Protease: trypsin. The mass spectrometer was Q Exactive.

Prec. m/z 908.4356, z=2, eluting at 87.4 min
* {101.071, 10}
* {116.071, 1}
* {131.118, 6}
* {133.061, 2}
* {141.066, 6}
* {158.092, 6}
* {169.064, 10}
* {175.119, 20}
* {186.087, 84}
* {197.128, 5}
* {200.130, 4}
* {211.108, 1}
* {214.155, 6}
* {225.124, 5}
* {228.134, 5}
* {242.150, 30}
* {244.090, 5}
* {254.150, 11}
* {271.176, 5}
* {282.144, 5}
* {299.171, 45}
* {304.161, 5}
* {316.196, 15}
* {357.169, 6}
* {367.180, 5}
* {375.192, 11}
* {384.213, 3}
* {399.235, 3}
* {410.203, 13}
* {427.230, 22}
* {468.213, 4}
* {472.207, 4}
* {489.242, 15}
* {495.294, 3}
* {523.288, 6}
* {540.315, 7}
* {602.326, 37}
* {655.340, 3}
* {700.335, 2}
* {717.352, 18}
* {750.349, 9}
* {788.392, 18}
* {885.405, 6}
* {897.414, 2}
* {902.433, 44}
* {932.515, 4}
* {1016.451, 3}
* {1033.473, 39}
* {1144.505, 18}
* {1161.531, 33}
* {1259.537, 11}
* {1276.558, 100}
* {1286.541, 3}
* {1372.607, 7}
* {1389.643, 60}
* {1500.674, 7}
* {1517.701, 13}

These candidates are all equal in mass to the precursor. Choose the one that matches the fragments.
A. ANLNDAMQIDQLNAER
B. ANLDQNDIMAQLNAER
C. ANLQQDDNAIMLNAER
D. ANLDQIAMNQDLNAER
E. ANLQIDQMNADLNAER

Candidate E: ANLQIDQMNADLNAER. For the b and y ions, the match counts are 8 for A, 8 for B, 10 for C, 11 for D and 17 for E.

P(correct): 99%
Ions assigned: immonium Q at 101.071, a2 at 158.092, y1 at 175.119, b2 at 186.087, int. LQ-CO at 214.155, int. NL at 228.134, int. LQ at 242.150, int. DQ at 244.090, a3 at 271.176, b3-NH3 at 282.144, b3 at 299.171, y2 at 304.161, a4 at 399.235, b4-NH3 at 410.203, b4 at 427.230, y4 at 489.242, b5-NH3 at 523.288, b5 at 540.315, y5 at 602.326, b6 at 655.340, y6 at 717.352, y13-H2O²⁺ at 750.349, y7 at 788.392, y8-NH3 at 885.405, b8-NH3 at 897.414, y8 at 902.433, y9-NH3 at 1016.451, y9 at 1033.473, y10-NH3 at 1144.505, y10 at 1161.531, y11-NH3 at 1259.537, y11 at 1276.558, y12-NH3 at 1372.607, y12 at 1389.643, y13-NH3 at 1500.674, y13 at 1517.701